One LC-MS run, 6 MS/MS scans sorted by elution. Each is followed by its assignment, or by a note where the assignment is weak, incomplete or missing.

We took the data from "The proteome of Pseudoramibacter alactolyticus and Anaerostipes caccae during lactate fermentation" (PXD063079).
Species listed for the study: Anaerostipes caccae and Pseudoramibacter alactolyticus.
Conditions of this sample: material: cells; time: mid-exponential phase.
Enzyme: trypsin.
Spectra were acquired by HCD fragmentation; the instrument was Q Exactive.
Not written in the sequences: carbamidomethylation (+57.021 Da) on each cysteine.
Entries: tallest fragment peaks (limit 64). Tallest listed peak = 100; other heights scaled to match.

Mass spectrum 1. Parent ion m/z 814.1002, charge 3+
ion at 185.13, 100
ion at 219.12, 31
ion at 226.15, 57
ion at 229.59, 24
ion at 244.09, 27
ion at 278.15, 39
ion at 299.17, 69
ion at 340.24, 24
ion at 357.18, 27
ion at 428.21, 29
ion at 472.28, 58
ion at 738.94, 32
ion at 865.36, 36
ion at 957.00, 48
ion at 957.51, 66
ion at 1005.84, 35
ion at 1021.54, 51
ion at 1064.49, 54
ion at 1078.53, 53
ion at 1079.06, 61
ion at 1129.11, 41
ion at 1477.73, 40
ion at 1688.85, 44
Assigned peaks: 278.15 is y2, 865.36 is y7, 1064.49 is y9, 957.00 is y17(2+), 185.13 is b2, 244.09 is int. DGA, 357.18 is int. EGVA, 957.51 is y17(2+) iso1
Peptide call: ALVDGAPKPLKEGVAKEEAEEMK picked at isotope +1
Assignment confidence: 90%
Mods: none
Backbone bonds with an ion: 5 of 22
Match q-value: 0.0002
Measured neutral mass: 2439.279 Da (M+1 peak)
Stretches of unproven order: A1-L2, V3-A6, P7-V14, A15-K16, E17-E21, M22-K23

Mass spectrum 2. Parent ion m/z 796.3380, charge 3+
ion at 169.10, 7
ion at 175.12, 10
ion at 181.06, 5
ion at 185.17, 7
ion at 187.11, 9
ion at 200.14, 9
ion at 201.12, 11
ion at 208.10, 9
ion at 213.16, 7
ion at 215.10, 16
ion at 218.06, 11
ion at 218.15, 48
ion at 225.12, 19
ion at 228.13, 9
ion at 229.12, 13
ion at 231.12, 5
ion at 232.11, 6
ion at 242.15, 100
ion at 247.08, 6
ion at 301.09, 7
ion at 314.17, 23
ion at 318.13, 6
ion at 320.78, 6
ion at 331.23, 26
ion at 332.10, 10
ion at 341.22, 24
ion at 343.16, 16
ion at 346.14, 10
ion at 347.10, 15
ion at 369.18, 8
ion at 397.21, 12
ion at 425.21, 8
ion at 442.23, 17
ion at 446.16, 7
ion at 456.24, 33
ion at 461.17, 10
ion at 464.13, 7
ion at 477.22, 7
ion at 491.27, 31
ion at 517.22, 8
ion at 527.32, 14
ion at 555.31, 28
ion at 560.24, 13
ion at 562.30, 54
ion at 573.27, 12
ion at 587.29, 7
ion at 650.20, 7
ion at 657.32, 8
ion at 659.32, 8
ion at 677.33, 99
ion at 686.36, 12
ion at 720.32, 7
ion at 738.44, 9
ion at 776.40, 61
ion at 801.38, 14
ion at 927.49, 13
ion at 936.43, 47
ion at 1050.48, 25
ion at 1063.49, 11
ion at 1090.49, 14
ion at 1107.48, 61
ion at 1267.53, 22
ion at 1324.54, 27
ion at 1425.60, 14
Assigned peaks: 218.15 is y2, 331.23 is y3, 491.27 is y4, 562.30 is y5, 677.33 is y6, 776.40 is y7, 936.43 is y8, 1050.48 is y9, 1107.48 is y10, 1267.53 is y11, 1324.54 is y12, 1425.60 is y13, 242.15 is b2, 341.22 is b3, 456.24 is b4, 555.31 is b5, 686.36 is b6, 801.38 is b7, 200.14 is y2-H2O, 201.12 is y2-NH3, 659.32 is y6-H2O, 225.12 is b2-NH3, 527.32 is a5, 187.11 is int. VD-CO, 215.10 is int. VD, 218.06 is int. GC, 228.13 is int. QV, 231.12 is int. VM, 247.08 is int. MD, 314.17 is int. VDV, 332.10 is int. CGN, 343.16 is int. QVD, 346.14 is int. DVM, 347.10 is int. DAC, 442.23 is int. QVDV, 461.17 is int. DVMD
Peptide call: IQVDVMDCTGCGNCVDACIAK picked at isotope +1
Assignment confidence: 99%
Mods: only the fixed ones
Backbone bonds with an ion: 18 of 20
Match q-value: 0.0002
Measured neutral mass: 2385.992 Da (M+1 peak)
Stretches of unproven order: I1-Q2, A20-K21

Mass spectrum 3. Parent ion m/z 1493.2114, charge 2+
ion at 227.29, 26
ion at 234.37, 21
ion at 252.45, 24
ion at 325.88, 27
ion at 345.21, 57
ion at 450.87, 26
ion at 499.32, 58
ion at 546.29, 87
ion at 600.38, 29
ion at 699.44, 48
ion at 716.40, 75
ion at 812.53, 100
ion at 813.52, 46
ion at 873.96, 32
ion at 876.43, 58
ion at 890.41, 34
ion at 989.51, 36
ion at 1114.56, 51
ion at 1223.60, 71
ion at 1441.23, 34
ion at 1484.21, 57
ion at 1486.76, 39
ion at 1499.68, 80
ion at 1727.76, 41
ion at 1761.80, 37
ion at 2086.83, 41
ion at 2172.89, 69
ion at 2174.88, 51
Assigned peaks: 345.21 is y3, 546.29 is y6, 716.40 is y8, 876.43 is y9, 989.51 is y10, 1223.60 is y12, 2172.89 is y20, 499.32 is b4, 600.38 is b5, 699.44 is b6, 812.53 is b7, 1486.76 is b13, 1761.80 is b15, 1484.21 is precursor-NH3(2+)
Peptide call: KKEITVLSEDDLDCDFSLCGLGGSPTK picked at isotope +1
Assignment confidence: 90%
Mods: only the fixed ones
Backbone bonds with an ion: 11 of 26
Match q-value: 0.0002
Measured neutral mass: 2984.408 Da (M+1 peak)
Stretches of unproven order: K1-I4, S8-D13, C14-D15, F16-S17, G20-L21, G22-S24, P25-K27

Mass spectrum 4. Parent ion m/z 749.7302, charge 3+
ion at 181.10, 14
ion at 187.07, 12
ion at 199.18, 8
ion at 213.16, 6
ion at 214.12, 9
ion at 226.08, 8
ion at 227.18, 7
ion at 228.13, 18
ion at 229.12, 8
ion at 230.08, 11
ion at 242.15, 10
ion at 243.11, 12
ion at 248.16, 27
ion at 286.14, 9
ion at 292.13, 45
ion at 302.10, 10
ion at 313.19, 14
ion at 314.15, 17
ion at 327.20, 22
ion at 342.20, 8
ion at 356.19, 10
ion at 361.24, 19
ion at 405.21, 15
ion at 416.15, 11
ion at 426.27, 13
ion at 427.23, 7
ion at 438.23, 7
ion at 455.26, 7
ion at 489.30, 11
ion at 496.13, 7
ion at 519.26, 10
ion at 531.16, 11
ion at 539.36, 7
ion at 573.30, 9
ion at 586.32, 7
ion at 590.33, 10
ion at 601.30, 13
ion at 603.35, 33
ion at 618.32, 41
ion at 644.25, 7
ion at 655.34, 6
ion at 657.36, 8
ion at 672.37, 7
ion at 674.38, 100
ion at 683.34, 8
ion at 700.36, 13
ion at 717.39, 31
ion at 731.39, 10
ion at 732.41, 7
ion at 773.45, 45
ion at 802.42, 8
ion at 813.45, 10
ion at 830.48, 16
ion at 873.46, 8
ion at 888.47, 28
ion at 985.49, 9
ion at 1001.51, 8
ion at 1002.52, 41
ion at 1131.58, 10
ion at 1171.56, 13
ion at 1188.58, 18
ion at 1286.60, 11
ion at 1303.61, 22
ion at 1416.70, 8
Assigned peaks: 248.16 is y2, 361.24 is y3, 489.30 is y4, 603.35 is y5, 674.38 is y6, 773.45 is y7, 888.47 is y8, 1002.52 is y9, 1131.58 is y10, 1188.58 is y11, 1303.61 is y12, 1416.70 is y13, 292.13 is b2, 405.21 is b3, 519.26 is b4, 618.32 is b5, 717.39 is b6, 830.48 is b7, 586.32 is y5-NH3, 657.36 is y6-NH3, 985.49 is y9-NH3, 1171.56 is y11-NH3, 1286.60 is y12-NH3, 601.30 is b5-NH3, 700.36 is b6-NH3, 813.45 is b7-NH3, 590.33 is a5, 187.07 is int. GE, 199.18 is int. LL-CO, 213.16 is int. VL, 214.12 is int. NV, 227.18 is int. LL, 228.13 is int. LN, 229.12 is int. LD, 230.08 is int. ND, 242.15 is int. QL, 243.11 is int. NQ, 286.14 is int. LDG, 302.10 is int. DGE, 313.19 is int. NVV, 314.15 is int. ANQ, 327.20 is int. LNV, 342.20 is int. LLD, 356.19 is int. QLN, 426.27 is int. LNVV, 427.23 is int. ANQI, 455.26 is int. QLNV
Peptide call: YQLNVVLLDGENDVANQITK picked at isotope +1
Assignment confidence: 99%
Mods: none
Backbone bonds with an ion: 17 of 19
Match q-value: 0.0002
Measured neutral mass: 2246.169 Da (M+1 peak)
Stretches of unproven order: Y1-Q2, T19-K20

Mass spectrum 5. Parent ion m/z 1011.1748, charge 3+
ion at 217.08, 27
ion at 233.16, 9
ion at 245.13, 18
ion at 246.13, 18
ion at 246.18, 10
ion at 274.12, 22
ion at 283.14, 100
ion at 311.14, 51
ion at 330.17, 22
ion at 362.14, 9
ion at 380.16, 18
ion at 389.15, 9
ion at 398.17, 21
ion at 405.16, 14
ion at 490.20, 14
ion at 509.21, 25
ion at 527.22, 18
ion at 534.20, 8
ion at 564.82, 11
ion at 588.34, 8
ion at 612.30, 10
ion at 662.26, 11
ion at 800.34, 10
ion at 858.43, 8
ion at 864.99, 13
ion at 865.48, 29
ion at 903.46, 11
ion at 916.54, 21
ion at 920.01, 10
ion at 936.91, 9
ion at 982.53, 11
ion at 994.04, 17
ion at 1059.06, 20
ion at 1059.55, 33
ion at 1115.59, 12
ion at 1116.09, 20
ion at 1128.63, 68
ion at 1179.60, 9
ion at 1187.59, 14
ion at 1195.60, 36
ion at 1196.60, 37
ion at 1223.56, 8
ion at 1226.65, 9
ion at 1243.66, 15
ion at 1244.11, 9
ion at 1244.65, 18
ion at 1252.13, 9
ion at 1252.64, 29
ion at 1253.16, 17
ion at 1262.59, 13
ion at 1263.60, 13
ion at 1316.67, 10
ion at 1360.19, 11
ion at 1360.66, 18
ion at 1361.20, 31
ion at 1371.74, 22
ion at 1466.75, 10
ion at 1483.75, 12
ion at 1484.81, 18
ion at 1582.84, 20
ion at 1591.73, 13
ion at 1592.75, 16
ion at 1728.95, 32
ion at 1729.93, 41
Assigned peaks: 246.18 is y2, 588.34 is y5, 916.54 is y8, 1128.63 is y10, 564.82 is y10(2+), 1243.66 is y11, 1371.74 is y12, 1484.81 is y13, 1728.95 is y15, 864.99 is y15(2+), 1059.06 is y18(2+), 1115.59 is y19(2+), 1195.60 is y20(2+), 1252.13 is y21(2+), 1316.67 is y22(2+), 1360.19 is y23(2+), 311.14 is b2, 398.17 is b3, 527.22 is b4, 800.34 is b6, 1226.65 is y11-NH3, 920.01 is y16-H2O(2+), 380.16 is b3-H2O, 509.21 is b4-H2O, 283.14 is a2, 217.08 is int. SE, 245.13 is int. PF, 246.13 is int. IC-CO, 274.12 is int. IC, 330.17 is int. SEI, 389.15 is int. MEQ, 405.16 is int. CLM, 490.20 is int. SEIC, 534.20 is int. CLME, 1059.55 is y18(2+) iso1, 1116.09 is y19(2+) iso1, 1244.65 is y11 iso1, 1252.64 is y21(2+) iso1
Peptide call: FYSEICLMEQPFIKDPDKSINDLVK picked at isotope +2
Assignment confidence: 99%
Mods: only the fixed ones
Backbone bonds with an ion: 14 of 24
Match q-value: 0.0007
Measured neutral mass: 3030.503 Da (M+2 peak)
Stretches of unproven order: F1-Y2, M8-Q10, P11-F12, P16-D17, K18-I20, N21-L23, V24-K25

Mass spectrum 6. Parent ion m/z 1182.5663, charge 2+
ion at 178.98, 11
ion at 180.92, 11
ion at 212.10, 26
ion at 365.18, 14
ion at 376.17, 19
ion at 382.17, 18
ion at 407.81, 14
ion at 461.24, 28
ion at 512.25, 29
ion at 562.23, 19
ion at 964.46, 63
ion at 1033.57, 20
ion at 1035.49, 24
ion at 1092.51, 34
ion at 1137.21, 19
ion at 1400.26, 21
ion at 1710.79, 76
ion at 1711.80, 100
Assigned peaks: 964.46 is y8, 1035.49 is y9, 1092.51 is y10, 1710.79 is y16, 212.10 is b3-H2O, 376.17 is int. PMF, 382.17 is int. AYF, 562.23 is int. PYWD, 1711.80 is y16 iso1
Peptide call: GTAYFLPMFSGVGAPYWDANAK picked at isotope +1
Assignment confidence: 60%
Measured neutral mass: 2363.118 Da (M+1 peak)